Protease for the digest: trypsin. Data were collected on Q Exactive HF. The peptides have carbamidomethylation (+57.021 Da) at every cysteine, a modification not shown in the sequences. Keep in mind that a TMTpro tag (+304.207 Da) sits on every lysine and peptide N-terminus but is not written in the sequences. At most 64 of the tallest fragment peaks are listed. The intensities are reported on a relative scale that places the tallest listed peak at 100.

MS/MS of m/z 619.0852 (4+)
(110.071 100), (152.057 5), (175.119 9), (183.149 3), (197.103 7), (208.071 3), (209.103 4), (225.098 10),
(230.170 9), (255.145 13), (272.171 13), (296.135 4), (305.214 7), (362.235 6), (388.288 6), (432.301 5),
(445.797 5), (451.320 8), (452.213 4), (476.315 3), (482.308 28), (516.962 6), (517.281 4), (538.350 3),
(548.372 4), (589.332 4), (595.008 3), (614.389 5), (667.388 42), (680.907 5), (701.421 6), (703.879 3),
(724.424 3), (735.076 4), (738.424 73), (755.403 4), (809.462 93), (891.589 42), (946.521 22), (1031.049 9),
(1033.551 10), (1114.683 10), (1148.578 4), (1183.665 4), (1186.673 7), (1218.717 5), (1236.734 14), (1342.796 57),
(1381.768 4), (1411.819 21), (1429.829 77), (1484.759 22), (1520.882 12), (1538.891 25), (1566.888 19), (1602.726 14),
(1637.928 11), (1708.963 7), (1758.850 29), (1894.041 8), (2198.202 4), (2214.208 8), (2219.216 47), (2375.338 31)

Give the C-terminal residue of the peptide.
R (arginine).

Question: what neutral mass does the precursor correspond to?
2472.312 Da, obtained as 4 × (m/z − 1.00728).

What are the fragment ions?
imm. H at 110.071, y1 at 175.119, internal-SH-CO at 197.103, internal-HA at 209.103, internal-SH at 225.098, y2-NH3 at 255.145, y2 at 272.171, internal-SHA at 296.135, tag ion at 305.214, b1 at 362.235, y4 at 482.308, y10++ at 517.281, b7-H3PO4++ at 614.389, y6 at 667.388, y7 at 738.424, b9-H2O++ at 755.403, y8 at 809.462, b3 at 891.589, y9 at 946.521, y10 at 1033.551, b6-H3PO4 at 1114.683, y11 at 1148.578, b8-H3PO4 at 1342.796, b9-H3PO4 at 1429.829, y15-H3PO4 at 1484.759, b10-H3PO4 at 1566.888, b11-H3PO4 at 1637.928, b12-H3PO4 at 1708.963, b14-H3PO4 at 1894.041

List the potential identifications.
GPKPGS[Phospho]LDSHAAGQPLPR
Assignment confidence: 0.99

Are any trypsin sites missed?
None were missed.